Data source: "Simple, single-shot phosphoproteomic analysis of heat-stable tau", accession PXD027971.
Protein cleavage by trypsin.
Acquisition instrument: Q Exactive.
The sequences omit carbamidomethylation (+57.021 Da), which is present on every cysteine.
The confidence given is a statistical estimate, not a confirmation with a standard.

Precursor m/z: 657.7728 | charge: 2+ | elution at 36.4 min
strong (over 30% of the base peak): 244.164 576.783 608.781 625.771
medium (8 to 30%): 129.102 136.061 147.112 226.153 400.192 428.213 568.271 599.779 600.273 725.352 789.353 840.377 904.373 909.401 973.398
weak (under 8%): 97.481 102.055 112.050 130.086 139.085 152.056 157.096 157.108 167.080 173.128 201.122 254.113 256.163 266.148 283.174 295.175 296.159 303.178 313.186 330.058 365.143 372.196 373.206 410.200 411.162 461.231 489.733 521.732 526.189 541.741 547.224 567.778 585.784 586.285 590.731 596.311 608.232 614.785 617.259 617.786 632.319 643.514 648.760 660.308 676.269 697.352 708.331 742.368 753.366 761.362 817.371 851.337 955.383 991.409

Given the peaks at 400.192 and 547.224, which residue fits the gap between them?
Observed 147.032, residue mass 147.035, matched to methionine (M) with oxidation.

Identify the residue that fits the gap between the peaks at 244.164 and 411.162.
Gap 166.998: serine (S) with phosphorylation, residue mass 166.998.

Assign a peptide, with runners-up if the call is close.
- RAGDM[Oxidation]LEDS[Phospho]PK (confidence 99%)

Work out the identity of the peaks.
102.055 = imm. E | 129.102 = y1-H2O | 130.086 = y1-NH3 | 147.112 = y1 | 226.153 = y2-H2O | 244.164 = y2 | 313.186 = y3-H3PO4 | 372.196 = a4 | 400.192 = b4 | 411.162 = y3 | 428.213 = y4-H3PO4 | 526.189 = y4 | 547.224 = b5 | 596.311 = b6-CH4SO | 608.781 = parent-H3PO4^2 | 625.771 = parent-CH4SO^2 | 632.319 = a6 | 648.760 = parent-H2O^2 | 660.308 = b6 | 725.352 = b7-CH4SO | 761.362 = a7 | 789.353 = b7 | 817.371 = y7-H3PO4 | 840.377 = b8-CH4SO | 904.373 = b8 | 973.398 = b9-H3PO4